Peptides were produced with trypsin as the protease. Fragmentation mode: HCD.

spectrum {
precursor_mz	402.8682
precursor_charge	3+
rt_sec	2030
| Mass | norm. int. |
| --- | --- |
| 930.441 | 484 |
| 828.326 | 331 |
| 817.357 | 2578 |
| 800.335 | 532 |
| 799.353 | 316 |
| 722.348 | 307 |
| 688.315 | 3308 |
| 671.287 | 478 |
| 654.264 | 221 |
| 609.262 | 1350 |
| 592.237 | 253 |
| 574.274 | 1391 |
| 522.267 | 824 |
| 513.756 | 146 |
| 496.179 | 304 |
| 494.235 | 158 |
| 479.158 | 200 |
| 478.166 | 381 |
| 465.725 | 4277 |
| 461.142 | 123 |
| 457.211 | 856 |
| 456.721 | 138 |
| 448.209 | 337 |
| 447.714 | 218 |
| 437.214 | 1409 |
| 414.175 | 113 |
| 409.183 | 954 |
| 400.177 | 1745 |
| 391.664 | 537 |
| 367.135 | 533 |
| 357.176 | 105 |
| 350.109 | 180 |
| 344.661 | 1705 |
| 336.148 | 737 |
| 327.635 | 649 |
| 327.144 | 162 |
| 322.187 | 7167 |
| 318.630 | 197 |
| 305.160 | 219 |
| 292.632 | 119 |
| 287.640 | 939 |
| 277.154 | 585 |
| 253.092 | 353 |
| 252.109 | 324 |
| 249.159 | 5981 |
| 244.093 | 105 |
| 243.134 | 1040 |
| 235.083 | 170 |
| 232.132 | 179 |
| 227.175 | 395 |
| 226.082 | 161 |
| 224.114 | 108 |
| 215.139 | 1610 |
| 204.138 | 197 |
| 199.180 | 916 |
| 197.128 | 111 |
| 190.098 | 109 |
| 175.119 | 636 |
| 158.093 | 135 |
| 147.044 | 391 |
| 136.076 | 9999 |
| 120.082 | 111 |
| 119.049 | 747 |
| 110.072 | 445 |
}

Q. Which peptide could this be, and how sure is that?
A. YILENHDFR (near certain)

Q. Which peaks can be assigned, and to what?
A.
m/z 110.072: imm(H)
m/z 120.082: imm(F)
m/z 136.076: imm(Y)
m/z 158.093: y1-17
m/z 175.119: y1
m/z 199.180: int IL-28
m/z 215.139: int LE-28
m/z 224.114: int NH-28
m/z 226.082: int EN-18
m/z 227.175: int IL
m/z 243.134: int LE
m/z 244.093: int EN
m/z 249.159: a2
m/z 252.109: int NH
m/z 253.092: int HD
m/z 277.154: b2
m/z 287.640: y4(2+)
m/z 305.160: y2-17
m/z 322.187: y2
m/z 336.148: y5-17(2+)
m/z 344.661: y5(2+)
m/z 357.176: int LEN
m/z 367.135: int NHD
m/z 400.177: y6-18(2+)
m/z 409.183: y6(2+)
m/z 437.214: y3
m/z 456.721: y7-18(2+)
m/z 457.211: y7-17(2+)
m/z 465.725: y7(2+)
m/z 494.235: int LENH
m/z 496.179: int ENHD
m/z 513.756: y8-17(2+)
m/z 522.267: y8(2+)
m/z 574.274: y4
m/z 671.287: y5-17
m/z 688.315: y5
m/z 799.353: y6-18
m/z 800.335: y6-17
m/z 817.357: y6
m/z 930.441: y7